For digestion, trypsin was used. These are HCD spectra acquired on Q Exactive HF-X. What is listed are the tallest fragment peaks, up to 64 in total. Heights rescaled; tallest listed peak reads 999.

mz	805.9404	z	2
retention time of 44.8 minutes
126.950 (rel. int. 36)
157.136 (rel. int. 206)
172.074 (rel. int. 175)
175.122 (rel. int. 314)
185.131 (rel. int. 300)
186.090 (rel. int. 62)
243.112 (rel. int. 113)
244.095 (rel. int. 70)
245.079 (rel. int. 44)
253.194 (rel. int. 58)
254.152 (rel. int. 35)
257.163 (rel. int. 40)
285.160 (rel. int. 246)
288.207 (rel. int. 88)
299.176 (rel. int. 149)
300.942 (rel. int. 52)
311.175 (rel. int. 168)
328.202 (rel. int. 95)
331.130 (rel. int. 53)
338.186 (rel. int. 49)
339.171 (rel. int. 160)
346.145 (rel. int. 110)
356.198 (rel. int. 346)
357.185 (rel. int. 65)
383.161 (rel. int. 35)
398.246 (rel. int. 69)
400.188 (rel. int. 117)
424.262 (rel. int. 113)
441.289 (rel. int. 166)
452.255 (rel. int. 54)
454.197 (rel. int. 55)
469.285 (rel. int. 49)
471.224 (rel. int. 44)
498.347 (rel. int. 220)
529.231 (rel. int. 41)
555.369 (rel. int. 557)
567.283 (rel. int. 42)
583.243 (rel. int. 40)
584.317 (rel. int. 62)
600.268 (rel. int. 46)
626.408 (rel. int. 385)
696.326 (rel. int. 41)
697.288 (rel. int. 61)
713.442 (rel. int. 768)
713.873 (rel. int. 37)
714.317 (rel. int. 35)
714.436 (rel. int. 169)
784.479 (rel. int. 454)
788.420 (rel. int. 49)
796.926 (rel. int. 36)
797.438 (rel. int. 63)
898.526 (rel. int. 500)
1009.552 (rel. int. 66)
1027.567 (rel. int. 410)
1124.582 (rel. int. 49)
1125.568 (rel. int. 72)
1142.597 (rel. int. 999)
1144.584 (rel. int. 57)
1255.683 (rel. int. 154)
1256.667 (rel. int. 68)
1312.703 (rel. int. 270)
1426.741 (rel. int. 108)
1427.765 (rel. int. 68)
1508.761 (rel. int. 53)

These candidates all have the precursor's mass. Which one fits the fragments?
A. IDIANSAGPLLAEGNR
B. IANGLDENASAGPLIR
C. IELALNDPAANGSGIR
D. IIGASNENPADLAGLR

B, that is, IANGLDENASAGPLIR. Matched b and y ion counts: 1 for A, 18 for B, 2 for C and 2 for D.

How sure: 99%
Assignments:
- a2, 157.136
- internal NG, 172.074
- y1, 175.122
- b2, 185.131
- internal AN, 186.090
- internal ANG, 243.112
- internal EN, 244.095
- internal DE, 245.079
- internal NGL, 285.160
- y2, 288.207
- b3, 299.176
- a4, 328.202
- b4-H2O, 338.186
- b4-NH3, 339.171
- b4, 356.198
- internal NGLD, 400.188
- a5, 441.289
- b5-NH3, 452.255
- b5, 469.285
- y4, 498.347
- y5, 555.369
- b6-NH3, 567.283
- b6, 584.317
- y6, 626.408
- b7-NH3, 696.326
- y7, 713.442
- y14 2+, 713.873
- y8, 784.479
- y9, 898.526
- y10-H2O, 1009.552
- y10, 1027.567
- y11-H2O, 1124.582
- y11-NH3, 1125.568
- y11, 1142.597
- y12, 1255.683
- y13, 1312.703
- y14, 1426.741